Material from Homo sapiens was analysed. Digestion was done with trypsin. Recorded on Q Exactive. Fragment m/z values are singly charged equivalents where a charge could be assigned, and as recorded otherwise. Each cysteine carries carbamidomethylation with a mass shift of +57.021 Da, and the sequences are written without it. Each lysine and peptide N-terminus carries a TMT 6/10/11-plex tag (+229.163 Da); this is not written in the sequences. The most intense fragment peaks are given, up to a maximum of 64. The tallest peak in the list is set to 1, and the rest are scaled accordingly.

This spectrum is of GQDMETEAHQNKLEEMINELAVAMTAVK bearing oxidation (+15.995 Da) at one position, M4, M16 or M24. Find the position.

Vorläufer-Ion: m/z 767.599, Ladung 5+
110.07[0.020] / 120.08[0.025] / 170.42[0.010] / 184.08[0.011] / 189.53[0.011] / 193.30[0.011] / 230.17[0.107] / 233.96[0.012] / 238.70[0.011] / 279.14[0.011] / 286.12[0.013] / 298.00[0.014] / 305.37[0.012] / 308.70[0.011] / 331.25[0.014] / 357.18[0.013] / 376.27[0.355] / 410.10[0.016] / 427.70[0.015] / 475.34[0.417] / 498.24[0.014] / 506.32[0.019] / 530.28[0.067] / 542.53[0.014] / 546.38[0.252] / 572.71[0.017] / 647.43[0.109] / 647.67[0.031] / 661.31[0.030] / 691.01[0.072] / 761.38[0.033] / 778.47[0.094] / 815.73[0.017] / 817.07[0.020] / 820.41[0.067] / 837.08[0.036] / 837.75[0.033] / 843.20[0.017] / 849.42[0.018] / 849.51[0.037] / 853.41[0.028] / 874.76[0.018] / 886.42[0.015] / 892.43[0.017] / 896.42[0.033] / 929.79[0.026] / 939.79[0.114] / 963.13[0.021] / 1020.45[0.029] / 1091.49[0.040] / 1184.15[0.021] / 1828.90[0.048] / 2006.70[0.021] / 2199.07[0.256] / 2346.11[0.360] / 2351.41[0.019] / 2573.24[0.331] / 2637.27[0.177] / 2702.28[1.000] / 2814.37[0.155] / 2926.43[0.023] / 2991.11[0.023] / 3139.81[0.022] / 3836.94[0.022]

Take b16 at 2346.11, b18 at 2573.24 and b19 at 2702.28: this evidence fits M16 and not M24. Agreement with b13+++ at 647.67, b8 at 1091.49 and b15 at 2199.07 is found for M16 but not for M4. It is on M16, making the peptide GQDMETEAHQNKLEEM[Oxidation]INELAVAMTAVK.

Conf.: 0.99
Labelled peaks:
110.07 imm. H
230.17 whole tag
357.18 int(INE)
376.27 y1
475.34 y2
530.28 b3
546.38 y3
647.43 y4
647.67 b13+++
661.31 b4
778.47 y5
820.41 b17+++
849.51 y6
1020.45 b7
1091.49 b8
2199.07 b15
2346.11 b16
2573.24 b18
2702.28 b19